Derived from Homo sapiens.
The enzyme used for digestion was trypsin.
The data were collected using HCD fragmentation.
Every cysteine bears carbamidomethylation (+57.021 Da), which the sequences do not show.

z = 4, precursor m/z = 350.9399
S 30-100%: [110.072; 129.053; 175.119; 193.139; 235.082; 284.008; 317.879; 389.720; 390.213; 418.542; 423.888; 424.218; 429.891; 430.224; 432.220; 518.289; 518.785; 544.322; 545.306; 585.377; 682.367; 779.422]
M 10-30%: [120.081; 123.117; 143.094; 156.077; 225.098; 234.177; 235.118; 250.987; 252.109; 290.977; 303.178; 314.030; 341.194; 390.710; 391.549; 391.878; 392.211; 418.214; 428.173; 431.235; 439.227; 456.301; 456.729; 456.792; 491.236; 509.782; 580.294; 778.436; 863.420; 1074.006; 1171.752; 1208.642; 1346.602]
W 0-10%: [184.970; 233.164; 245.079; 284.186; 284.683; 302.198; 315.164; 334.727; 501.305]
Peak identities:
| m/z | ion |
|---|---|
| 175.12 | y1 |
| 303.18 | y2 |
| 432.22 | y3 |
| 545.31 | y4 |
| 682.37 | y5 |
| 779.42 | y6 |
| 390.21 | y6^2 |
| 518.79 | y9^2 |
| 391.88 | y10^3 |
| 429.89 | y11^3 |
| 509.78 | y9-18^2 |
| 491.24 | b5-18 |
| 110.07 | immonium H |
| 392.21 | y10^3 iso1 |
| 430.22 | y11^3 iso1 |
Call: INHGSLPHLQ[Deamidated]QR
Match probability: 0.90
Not ruled out: INHGSLPHLQQ[Deamidated]R [0.10]
Same sequence; the site is what is uncertain.
PTMs: deamidation on Q10
Elemental formula: C60H97N21O18
Theoretical neutral mass: 1399.7320 Da
Explained intensity: 38%
Protein match: V-set and immunoglobulin domain-containing protein 8 (VSIG8, P0DPA2)
Precursor neutral mass: 1399.730 Da